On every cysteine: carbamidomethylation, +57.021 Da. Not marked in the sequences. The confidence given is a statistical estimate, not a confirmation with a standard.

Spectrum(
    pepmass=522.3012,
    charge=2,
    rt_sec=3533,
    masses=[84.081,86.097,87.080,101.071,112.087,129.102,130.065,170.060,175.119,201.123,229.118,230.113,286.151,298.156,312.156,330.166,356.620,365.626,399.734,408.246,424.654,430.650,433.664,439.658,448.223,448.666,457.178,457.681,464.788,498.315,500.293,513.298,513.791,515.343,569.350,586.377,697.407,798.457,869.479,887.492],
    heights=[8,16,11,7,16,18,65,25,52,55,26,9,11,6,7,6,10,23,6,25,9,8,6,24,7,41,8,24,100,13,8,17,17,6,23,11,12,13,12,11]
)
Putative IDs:
#1 DLTQAALRR: almost certain, 99%
Modified residues: none
Chemical formula: C43H78N16O14
Theoretical neutral mass: 1042.5883 Da
Matched intensity: 58%
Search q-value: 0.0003
Fragment annotation: Imm-L/I (86.097), Imm-Q (101.071), Imm-R-NH3 (112.087), y1 (175.119), a2 (201.123), b2 (229.118), int. TQ (230.113), b3-H2O (312.156), b3 (330.166), y7-NH3 2+ (399.734), y7 2+ (408.246), y8 2+ (464.788), y4-NH3 (498.315), precursor-H2O 2+ (513.298), precursor-NH3 2+ (513.791), y4 (515.343), y5-NH3 (569.350), y5 (586.377), y6-NH3 (697.407), y7-NH3 (798.457), b8 (869.479)

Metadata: This sample is of Drosophila melanogaster origin. Conditions of this sample: material: whole larvae lysate; extract: anti-Myc immunoprecipitation. Proteins were cut into peptides with trypsin. MS/MS acquired on Q Exactive.